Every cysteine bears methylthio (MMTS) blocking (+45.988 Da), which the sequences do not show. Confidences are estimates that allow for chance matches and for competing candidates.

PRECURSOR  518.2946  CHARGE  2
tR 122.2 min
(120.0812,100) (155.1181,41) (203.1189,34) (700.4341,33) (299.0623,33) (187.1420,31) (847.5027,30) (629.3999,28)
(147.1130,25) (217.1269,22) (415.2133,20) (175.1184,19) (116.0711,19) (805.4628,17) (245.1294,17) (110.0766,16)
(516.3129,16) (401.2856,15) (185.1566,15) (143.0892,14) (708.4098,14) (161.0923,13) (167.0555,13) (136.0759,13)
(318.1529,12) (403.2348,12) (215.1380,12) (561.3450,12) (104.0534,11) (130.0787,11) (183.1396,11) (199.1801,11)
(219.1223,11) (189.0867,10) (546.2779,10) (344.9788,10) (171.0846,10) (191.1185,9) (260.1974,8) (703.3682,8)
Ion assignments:
| m/z | ion |
|---|---|
| 120.0812 | immonium F |
| 161.0923 | a2 |
| 175.1184 | y1 |
| 189.0867 | b2 |
| 401.2856 | y3 |
| 516.3129 | y4 |
| 629.3999 | y5 |
| 700.4341 | y6 |
| 847.5027 | y7 |
Proposed peptide: STFALDLLR
Confidence in the match: 0.99
Mods: none; Elemental formula: C47H78N12O14; Precursor error: -1.3 ppm; Share of listed intensity explained: 35%; Bond coverage: 6 of 8; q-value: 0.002; Protein: Leukocyte elastase inhibitor (RCJMB04_6n9, Q5ZLB6); Protein positions: 9-17; Taxon: Gallus gallus; Measured neutral mass: 1034.575 Da

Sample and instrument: Species: Gallus gallus. The digest was prepared with trypsin. Run on Q Exactive.